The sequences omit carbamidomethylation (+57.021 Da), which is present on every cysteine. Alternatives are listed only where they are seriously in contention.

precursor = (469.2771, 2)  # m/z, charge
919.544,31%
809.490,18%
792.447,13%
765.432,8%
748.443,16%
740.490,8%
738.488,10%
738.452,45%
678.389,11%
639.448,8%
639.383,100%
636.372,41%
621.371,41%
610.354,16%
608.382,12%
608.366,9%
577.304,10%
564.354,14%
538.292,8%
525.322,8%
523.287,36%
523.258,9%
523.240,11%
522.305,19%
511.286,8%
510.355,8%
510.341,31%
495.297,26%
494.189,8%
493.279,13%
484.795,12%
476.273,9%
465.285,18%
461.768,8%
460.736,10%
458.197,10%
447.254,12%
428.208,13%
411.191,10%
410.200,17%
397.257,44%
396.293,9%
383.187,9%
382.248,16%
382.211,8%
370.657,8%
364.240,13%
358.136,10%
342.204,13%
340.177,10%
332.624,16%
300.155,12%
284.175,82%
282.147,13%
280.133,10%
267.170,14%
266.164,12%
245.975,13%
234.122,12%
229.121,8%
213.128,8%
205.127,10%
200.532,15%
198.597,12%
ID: QAVELLHK
Certainty: 99%
Elemental formula: C42H72N12O12; Theoretical neutral mass: 936.5393 Da; Matched intensity: 47%; Neutral mass: 936.540 Da; Peptide ends: one end was not made by the enzyme; Order not shown by the fragments: H7-K8
Identified fragments:
b3-NH3: 282.147
y2: 284.175
internal AVE: 300.155
internal VEL: 342.204
y3: 397.257
b4-H2O: 410.200
b4-NH3: 411.191
internal ELLH: 493.279
y4: 510.341
b5-H2O: 523.287
y5-H2O: 621.371
b6-H2O: 636.372
y5: 639.383
y6: 738.452
y7: 809.490

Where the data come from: The peptides result from digestion with trypsin. Acquisition instrument: timsTOF Pro.